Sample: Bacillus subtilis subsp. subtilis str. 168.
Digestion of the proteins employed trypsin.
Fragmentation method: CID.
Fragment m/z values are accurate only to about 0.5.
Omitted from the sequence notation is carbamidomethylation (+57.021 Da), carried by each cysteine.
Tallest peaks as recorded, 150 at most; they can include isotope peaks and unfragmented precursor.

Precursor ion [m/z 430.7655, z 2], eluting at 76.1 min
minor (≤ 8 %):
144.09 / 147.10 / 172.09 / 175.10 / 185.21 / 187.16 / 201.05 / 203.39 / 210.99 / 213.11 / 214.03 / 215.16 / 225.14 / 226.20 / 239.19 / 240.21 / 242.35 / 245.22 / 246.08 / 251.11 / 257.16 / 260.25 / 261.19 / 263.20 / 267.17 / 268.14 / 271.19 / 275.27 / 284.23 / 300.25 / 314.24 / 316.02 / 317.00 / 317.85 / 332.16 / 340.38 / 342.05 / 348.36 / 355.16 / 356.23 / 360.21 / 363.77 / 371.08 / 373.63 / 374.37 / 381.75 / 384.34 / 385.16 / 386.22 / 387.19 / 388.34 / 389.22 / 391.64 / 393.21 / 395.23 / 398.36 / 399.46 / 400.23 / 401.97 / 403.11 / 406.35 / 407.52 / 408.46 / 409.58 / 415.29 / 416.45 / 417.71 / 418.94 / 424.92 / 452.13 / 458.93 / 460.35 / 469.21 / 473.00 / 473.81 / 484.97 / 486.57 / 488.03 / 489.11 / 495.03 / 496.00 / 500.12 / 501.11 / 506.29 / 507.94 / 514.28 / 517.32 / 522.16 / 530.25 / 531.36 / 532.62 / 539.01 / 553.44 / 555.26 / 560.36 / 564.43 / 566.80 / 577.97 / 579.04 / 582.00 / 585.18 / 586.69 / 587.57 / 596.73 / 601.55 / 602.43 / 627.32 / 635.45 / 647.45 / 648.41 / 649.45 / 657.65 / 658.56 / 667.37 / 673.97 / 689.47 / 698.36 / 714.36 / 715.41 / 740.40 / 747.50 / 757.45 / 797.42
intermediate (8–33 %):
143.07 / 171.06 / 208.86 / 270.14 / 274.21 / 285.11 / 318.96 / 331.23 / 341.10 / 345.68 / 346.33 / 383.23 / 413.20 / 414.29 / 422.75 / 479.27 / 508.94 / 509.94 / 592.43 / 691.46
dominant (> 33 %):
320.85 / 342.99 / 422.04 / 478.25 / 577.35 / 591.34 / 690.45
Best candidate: GIVLFPSK (high, 99%)
Molecular formula: C42H69N9O10; Monoisotopic mass: 859.5167 Da; Mass error: -0.3 ppm; Share of listed intensity explained: 46%; Backbone bonds with an ion: 5 of 7; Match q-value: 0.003; Taxon: Bacillus subtilis; Stretches of unproven order: G1-I2, P6-S7
Assigned peaks:
143.07 a2
171.06 b2
270.14 b3
331.23 y3
345.68 y6^2
383.23 b4
384.34 b4 13C
422.04 precursor-H2O^2
422.75 precursor-NH3^2
478.25 y4
479.27 y4 13C
530.25 b5
591.34 y5
592.43 y5 13C
690.45 y6
691.46 y6 13C
714.36 b7